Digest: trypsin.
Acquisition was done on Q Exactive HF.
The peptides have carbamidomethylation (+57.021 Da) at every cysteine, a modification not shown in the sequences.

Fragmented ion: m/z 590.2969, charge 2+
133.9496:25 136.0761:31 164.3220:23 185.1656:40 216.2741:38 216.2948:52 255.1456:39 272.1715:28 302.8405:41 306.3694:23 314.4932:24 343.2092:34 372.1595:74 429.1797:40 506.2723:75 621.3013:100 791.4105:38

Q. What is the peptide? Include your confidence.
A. QIM(ox)GIDYAPR
Certainty: 99%

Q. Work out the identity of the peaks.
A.
272.17	y2
343.21	y3
506.27	y4
621.30	y5
791.41	y7
255.15	y2-17
372.16	b3-17
429.18	b4-17
136.08	imm Y

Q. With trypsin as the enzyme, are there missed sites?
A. Missed cleavages: none.

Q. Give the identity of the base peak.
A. m/z 621.3013 = y5; the last 5 residues (DYAPR), charge 1+.

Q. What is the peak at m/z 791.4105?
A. m/z 791.4105 represents y7, namely the last 7 residues (GIDYAPR), charge 1+.

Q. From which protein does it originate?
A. glucan endo-1,3-beta-D-glucosidase (PROFUN_11813, A0A2P6MRH8, Planoprotostelium fungivorum), residues 28 to 37 (not unique: other genes encoding it, 1).